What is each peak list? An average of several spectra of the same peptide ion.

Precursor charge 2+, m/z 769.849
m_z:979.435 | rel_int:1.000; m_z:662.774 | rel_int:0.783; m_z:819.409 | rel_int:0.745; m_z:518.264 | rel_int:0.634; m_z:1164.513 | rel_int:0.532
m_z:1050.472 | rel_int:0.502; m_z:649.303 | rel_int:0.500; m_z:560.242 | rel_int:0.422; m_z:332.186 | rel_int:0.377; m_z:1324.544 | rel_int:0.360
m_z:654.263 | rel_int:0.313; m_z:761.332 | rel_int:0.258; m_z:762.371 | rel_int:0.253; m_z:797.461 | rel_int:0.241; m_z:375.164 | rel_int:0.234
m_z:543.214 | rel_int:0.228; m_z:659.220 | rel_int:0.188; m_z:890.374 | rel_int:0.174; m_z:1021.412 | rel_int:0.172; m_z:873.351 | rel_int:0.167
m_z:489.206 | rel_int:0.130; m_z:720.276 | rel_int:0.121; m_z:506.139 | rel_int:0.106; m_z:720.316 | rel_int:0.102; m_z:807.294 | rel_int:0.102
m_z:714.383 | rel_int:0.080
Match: TLC[Carbamidomethyl]NAC[Carbamidomethyl]GLMWANK (prob. 99%)
Elemental formula: C64H103N19O19S3
Theoretical neutral mass: 1537.6840 Da
Matched intensity: 89%
Cleavages seen: 8 of 12
Order taken from the database: T1-L2, G7-L8, A11-K13
Peaks accounted for: 332.186 -> y(3) | 375.164 -> b(3) | 489.206 -> b(4) | 506.139 -> internal C[Carbamidomethyl]NAC[Carbamidomethyl] | 518.264 -> y(4) | 543.214 -> b(5)-17 | 560.242 -> b(5) | 649.303 -> y(5) | 654.263 -> y(11)-17^2+ | 662.774 -> y(11)^2+ | 720.276 -> b(6) | 761.332 -> prec-17^2+ | 819.409 -> y(7) | 873.351 -> b(8)-17 | 890.374 -> b(8) | 979.435 -> y(8) | 1021.412 -> b(9) | 1050.472 -> y(9) | 1164.513 -> y(10) | 1324.544 -> y(11)

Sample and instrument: The biological source of the sample is Zea mays. Fragmentation was carried out by CID.